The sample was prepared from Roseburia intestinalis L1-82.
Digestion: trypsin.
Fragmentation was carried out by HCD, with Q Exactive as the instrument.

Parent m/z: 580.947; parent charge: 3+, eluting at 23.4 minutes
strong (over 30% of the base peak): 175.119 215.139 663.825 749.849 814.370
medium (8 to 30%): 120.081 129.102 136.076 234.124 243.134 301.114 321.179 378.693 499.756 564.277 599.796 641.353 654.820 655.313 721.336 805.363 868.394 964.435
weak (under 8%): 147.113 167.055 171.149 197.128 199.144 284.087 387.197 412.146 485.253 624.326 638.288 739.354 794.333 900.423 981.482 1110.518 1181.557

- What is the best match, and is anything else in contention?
  IEGDQAEIEDRFYR
Confidence in the match: very high, 99%

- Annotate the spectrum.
  120.081 (imm F) | 136.076 (imm Y) | 175.119 (y1) | 215.139 (a2) | 243.134 (b2) | 301.114 (int(GDQ)) | 321.179 (y4^2) | 378.693 (y5^2) | 485.253 (y3) | 499.756 (y7^2) | 564.277 (y8^2) | 599.796 (y9^2) | 624.326 (y4-NH3) | 641.353 (y4) | 654.820 (y10-H2O^2) | 655.313 (y10-NH3^2) | 663.825 (y10^2) | 721.336 (y11^2) | 739.354 (y5-NH3) | 749.849 (y12^2) | 805.363 (y13-H2O^2) | 814.370 (y13^2) | 868.394 (y6-NH3) | 981.482 (y7-NH3) | 1110.518 (y8-NH3) | 1181.557 (y9-NH3)

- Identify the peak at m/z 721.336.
  The peak at m/z 721.336 is the ion y11^2, which here means the last 11 residues (DQAEIEDRFYR), charge 2+.